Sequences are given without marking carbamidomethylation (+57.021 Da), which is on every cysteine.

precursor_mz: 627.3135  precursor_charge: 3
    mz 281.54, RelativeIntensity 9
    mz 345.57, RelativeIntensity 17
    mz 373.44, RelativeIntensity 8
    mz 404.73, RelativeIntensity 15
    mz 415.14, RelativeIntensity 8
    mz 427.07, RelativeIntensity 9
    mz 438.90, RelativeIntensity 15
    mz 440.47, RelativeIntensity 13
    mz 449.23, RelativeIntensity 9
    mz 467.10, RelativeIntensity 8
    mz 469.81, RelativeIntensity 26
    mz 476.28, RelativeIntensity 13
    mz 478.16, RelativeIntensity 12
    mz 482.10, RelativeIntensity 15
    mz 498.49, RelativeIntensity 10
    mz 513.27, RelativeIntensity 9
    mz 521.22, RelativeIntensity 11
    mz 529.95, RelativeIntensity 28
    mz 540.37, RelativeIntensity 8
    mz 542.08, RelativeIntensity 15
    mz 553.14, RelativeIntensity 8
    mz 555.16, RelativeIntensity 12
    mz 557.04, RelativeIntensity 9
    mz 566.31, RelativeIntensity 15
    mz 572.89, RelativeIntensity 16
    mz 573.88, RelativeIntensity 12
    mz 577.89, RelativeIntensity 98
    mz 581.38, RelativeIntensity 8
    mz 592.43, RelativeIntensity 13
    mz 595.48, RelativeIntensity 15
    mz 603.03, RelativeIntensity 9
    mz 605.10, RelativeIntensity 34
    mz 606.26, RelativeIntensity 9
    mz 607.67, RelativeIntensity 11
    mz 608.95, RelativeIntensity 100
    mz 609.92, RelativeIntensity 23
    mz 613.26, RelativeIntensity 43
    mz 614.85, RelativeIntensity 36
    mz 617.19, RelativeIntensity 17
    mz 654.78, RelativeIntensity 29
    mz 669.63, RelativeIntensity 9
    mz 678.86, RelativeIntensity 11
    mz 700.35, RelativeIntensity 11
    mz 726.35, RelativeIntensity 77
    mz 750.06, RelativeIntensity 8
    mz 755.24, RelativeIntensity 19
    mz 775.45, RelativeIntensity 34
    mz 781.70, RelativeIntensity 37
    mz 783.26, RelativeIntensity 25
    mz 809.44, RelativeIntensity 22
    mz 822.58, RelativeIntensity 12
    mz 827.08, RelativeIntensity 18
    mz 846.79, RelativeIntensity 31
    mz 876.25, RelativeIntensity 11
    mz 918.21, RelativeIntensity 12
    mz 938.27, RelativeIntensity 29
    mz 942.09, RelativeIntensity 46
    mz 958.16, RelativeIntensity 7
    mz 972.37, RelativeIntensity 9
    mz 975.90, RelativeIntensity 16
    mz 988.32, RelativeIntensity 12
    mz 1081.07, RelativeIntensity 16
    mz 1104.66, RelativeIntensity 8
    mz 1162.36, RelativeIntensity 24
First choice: DALELLATDYGIEAEEK
Confidence in the match: firm
PTMs: none
Formula: C82H130N18O32
Cleavages seen: 7 of 16
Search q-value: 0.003
Protein match: Translation initiation factor IF-2 (infB, A0A2T5IKA0)
Location: 280-296
Protein's organism: Trichococcus patagoniensis
Residues whose order the peaks leave open: D1-L5, T8-D9, E13-K17
Ions assigned: 605.10 -> y5, 775.45 -> y7, 938.27 -> y8, 469.81 -> y8^2+, 577.89 -> y10^2+, 613.26 -> y11^2+, 669.63 -> y12^2+, 542.08 -> b5, 942.09 -> b9, 553.14 -> b10^2+, 1162.36 -> b11, 581.38 -> b11^2+, 726.35 -> y13^2+ or b7, 606.26 -> y5 iso1

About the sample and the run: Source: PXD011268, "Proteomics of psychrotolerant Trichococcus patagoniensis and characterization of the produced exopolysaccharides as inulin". Organism(s): Trichococcus patagoniensis. Conditions of this sample: strain: DSM 18806T; material: cells; treatment: growth at 0 °C; extract: French press lysate, in-gel tryptic digest; fraction: gel slice a. The protease used was trypsin. The peptide ions were fragmented by CID; the mass spectrometer was LTQ Orbitrap. MS2 resolution: low (0.5 m/z tolerance).